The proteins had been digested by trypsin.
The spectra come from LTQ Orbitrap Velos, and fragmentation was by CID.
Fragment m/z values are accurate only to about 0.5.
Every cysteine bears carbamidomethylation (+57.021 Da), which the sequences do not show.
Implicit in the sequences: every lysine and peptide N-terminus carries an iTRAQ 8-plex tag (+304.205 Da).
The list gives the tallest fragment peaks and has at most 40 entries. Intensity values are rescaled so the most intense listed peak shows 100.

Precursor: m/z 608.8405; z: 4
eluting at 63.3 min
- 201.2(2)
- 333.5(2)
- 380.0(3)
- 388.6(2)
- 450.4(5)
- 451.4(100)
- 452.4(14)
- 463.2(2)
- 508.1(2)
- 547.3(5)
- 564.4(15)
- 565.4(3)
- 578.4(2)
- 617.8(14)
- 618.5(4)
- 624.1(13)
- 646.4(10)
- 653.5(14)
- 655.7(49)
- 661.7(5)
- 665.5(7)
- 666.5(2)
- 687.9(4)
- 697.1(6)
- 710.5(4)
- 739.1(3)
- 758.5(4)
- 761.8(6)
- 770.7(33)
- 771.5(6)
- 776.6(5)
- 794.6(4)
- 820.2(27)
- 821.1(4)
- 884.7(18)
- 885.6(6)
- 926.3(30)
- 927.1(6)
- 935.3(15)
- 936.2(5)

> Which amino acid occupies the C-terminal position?
K, lysine.

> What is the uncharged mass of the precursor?
A neutral mass of 2431.333 Da follows from (m/z − 1.00728) × 4.

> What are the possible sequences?
GSELSERIESFVETLK - very strong, 99%

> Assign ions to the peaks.
y3^2 333.5, y1 451.4, y1 M+1 452.4, y2 564.4, y2 M+1 565.4, b3 578.4, b9^2 653.5, y3 665.5, y3 M+1 666.5, b10-H2O^2 687.9, b10^2 697.1, b11^2 770.7, y4-H2O 776.6, y4 794.6, b12^2 820.2, b13^2 884.7, b14-H2O^2 926.3, b14^2 935.3

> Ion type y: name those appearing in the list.
y1, y2, y3 and y4.

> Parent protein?
Translation initiation factor eIF2B subunit beta (Eif2b2, Q62818, Rattus norvegicus), residues 8 to 23.

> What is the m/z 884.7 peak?
mz=884.7; ion=b13^2; description=the first 13 residues (GSELSERIESFVE), charge 2+